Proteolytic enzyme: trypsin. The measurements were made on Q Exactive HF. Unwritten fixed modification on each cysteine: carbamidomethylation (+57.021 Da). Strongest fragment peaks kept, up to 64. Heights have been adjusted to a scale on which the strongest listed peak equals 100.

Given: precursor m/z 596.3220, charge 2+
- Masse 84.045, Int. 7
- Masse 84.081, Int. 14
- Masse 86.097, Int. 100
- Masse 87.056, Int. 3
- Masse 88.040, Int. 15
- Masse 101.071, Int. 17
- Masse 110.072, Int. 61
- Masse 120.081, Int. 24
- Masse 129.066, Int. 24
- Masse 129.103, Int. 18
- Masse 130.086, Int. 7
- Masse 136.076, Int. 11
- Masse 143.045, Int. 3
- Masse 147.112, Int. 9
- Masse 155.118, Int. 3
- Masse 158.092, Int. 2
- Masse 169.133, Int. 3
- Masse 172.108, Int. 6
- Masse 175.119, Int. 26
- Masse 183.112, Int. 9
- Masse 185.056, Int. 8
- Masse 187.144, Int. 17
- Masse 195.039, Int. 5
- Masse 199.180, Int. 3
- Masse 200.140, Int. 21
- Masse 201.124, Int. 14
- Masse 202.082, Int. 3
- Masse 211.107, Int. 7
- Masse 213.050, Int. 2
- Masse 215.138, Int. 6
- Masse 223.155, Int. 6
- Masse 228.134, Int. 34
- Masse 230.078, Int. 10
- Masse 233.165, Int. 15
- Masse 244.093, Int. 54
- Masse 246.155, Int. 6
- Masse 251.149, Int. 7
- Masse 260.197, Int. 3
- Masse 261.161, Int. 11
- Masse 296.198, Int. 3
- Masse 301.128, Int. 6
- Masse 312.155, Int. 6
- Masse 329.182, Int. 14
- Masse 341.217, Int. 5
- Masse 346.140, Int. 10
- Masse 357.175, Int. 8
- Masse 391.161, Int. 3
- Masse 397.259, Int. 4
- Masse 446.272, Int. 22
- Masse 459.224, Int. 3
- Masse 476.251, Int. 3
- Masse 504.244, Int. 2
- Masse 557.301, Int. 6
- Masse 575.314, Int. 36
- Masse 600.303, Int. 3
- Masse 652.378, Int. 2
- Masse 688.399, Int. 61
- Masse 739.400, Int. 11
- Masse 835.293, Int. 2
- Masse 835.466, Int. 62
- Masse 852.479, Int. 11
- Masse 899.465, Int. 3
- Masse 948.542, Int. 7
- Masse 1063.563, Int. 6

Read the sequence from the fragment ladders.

Since the precursor at m/z 596.3220 has charge 2+, its neutral mass is 1190.629 Da.

y ladder from the C-terminus, baseline water + proton = 19.018:
y1 175.119: +156.101 = R
y2 246.155: +71.036 = A
y4 446.272: +200.117 = a mass that would fit L/I + S, or T + V
y5 575.314: +129.042 = E
y6 688.399: +113.085 = L/I
y7 835.466: +147.067 = F
y8 948.542: +113.076 = L/I
Difference between MH+ and the last y ion: 243.09 = a mass that would fit D + Q, or E + N, or G + W

Stepping through the b ions from the N-terminus, beginning from a proton (1.007):
b? 129.066: +128.059 = a mass that would fit Q, or A + G
b? 244.093: +115.027 = D
b? 357.175: +113.082 = L/I
b? 504.244: +147.069 = F

Result: <128.059>DLFLE<200.117>AR, incomplete where a mass is shown. Any L could be I.

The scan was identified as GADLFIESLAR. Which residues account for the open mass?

The gap of 128.059 is GA, calculated 128.059.
The gap of 200.117 is SL, calculated 200.116.
Calculated mass 1190.630 Da; observed 1190.629 Da.

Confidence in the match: almost certain
Fragment annotation: {"84.045": "imm E-H2O", "86.097": "imm L/I", "88.040": "imm D", "101.071": "a2", "120.081": "imm F", "129.066": "b2", "158.092": "y1-NH3", "175.119": "y1", "183.112": "internal-SL-H2O", "201.124": "internal-SL", "233.165": "internal-LF-CO", "244.093": "b3", "246.155": "y2", "261.161": "internal-LF", "329.182": "a4", "357.175": "b4", "446.272": "y4", "476.251": "a5", "504.244": "b5", "557.301": "y5-H2O", "575.314": "y5", "688.399": "y6", "835.466": "y7", "948.542": "y8"}